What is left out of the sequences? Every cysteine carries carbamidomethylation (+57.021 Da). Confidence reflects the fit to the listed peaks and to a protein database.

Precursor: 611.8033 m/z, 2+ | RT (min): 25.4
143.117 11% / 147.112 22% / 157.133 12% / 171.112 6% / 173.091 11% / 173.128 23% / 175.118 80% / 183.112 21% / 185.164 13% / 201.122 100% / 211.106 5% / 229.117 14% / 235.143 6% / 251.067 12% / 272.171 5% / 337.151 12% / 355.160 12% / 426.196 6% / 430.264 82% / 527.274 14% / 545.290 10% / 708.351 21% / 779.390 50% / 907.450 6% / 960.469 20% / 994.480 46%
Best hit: EVSGAAYDPVSK
Estimated probability: 0.99
Modified residues: none | Formula: C53H83N13O20 | Calculated monoisotopic mass: 1221.5877 Da | Precursor mass error: +3.5 ppm | Matched intensity: 63% | Bond coverage: 7 of 11 | Order taken from the database: E1-V2, G4-A5, P9-S11
Peak identities: y1 at 147.112, a2 at 201.122, b2-H2O at 211.106, b2 at 229.117, b4-H2O at 355.160, b5-H2O at 426.196, y4 at 430.264, y5-H2O at 527.274, y5 at 545.290, y6 at 708.351, y7 at 779.390, y9 at 907.450, y10 at 994.480

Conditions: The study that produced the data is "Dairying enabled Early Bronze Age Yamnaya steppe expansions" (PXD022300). Recorded for this sample: organism: Homo sapiens; material: dental calculus (ancient). The proteins underwent trypsin digestion. Data acquired on Q Exactive HF.